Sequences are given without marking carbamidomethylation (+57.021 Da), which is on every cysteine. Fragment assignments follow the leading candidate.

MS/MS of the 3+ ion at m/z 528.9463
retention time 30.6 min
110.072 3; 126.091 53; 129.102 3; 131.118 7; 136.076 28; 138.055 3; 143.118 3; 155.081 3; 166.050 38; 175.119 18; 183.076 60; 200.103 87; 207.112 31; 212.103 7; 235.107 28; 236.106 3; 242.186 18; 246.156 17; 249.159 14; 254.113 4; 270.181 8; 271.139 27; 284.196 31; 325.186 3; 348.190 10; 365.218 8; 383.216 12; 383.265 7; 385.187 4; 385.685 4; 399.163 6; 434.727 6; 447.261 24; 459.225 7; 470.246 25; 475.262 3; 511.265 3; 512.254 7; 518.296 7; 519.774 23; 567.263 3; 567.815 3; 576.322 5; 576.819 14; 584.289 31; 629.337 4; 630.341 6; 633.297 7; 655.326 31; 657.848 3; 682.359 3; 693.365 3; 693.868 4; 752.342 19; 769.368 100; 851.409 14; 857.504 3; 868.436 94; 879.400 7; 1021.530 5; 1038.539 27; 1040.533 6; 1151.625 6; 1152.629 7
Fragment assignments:
* 175.119 = y1 +R
* 246.156 = y2 +A
* 383.216 = y3 +H
* 470.246 = y4 +S
* 584.289 = y5 +N
* 655.326 = y6 +A
* 769.368 = y7 +N
* 385.187 = y7^2+
* 868.436 = y8 +V
* 434.727 = y8^2+
* 1038.539 = y9 +K[+42.0106]
* 519.774 = y9^2+
* 1151.625 = y10 +L
* 576.322 = y10^2+
* 657.848 = y11^2+ +Y
* 693.365 = y12^2+ +A
* 200.103 = b2 +AQ
* 271.139 = b3 +A
* 567.263 = y5-NH3
* 752.342 = y7-NH3
* 851.409 = y8-NH3
* 511.265 = y9-NH3^2+
* 183.076 = b2-NH3
* 254.113 = b3-NH3
* 207.112 = AY-CO internal
* 235.107 = AY internal
* 242.186 = K[+42.0106]V-CO internal
* 270.181 = K[+42.0106]V internal
* 284.196 = LK[+42.0106] internal
* 348.190 = AYL internal
* 383.265 = LK[+42.0106]V internal
* 447.261 = YLK[+42.0106] internal
* 518.296 = AYLK[+42.0106] internal
* 110.072 = imm(H)
* 126.091 = imm(K(ac)-NH3)
* 136.076 = imm(Y)
* 143.118 = imm(K(ac))
* 385.685 = y7^2+ M+1
* 693.868 = y12^2+ M+1
* 1152.629 = y10 M+1
Candidate sequences:
1. AQAYLK[+42.0106]VNANSHAR, 99%
Mods: acetylation on K6; Chemical formula: C68H109N23O21; Precursor error: +0.1 ppm; Intensity explained: 84%; Backbone bonds with an ion: 12 of 13; From protein: V-set and transmembrane domain-containing protein 2A (VSTM2A, Q8TAG5); Protein positions: 142-155; Stretches of unproven order: A1-Q2

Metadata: The specimen is from Homo sapiens. Digestion: trypsin. The spectra were recorded with HCD fragmentation.